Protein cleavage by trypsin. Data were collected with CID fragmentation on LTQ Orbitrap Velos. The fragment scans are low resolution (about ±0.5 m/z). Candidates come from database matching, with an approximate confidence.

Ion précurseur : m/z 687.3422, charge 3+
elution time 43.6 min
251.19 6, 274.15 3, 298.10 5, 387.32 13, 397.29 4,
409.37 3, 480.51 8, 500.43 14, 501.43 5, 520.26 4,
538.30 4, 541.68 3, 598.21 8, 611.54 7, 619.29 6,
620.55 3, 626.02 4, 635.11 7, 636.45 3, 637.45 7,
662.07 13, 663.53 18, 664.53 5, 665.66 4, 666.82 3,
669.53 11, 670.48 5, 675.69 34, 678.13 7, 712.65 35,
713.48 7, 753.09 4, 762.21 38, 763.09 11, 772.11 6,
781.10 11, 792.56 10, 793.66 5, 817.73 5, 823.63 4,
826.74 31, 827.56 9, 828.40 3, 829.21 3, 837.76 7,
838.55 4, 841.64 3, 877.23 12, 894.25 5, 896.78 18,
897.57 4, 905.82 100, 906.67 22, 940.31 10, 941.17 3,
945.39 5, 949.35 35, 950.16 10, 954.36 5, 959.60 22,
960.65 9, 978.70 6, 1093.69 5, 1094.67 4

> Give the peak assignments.
274.15  y2 +VR
387.32  y3 +I
500.43  y4 +L
663.53  y5 +Y
792.56  y6 +E
978.70  y8 +GE
1093.69  y9 +D
611.54  y10++ +K
662.07  y11++ +T
712.65  y12++ +T
762.21  y13++ +V
826.74  y14++ +E
877.23  y15++ +T
905.82  y16++ +G
949.35  y17++ +S
251.19  b2 +YS
409.37  b4 +GT
538.30  b5 +E
637.45  b6 +V
781.10  b14++
896.78  y16-H2O++
940.31  y17-H2O++
520.26  b5-H2O
619.29  b6-H2O
501.43  y4 isotope
664.53  y5 isotope
793.66  y6 isotope
1094.67  y9 isotope

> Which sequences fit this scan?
{"YSGTEVTTKDGEEYLIVR": 0.99}

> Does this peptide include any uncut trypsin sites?
After K9; 1 in total.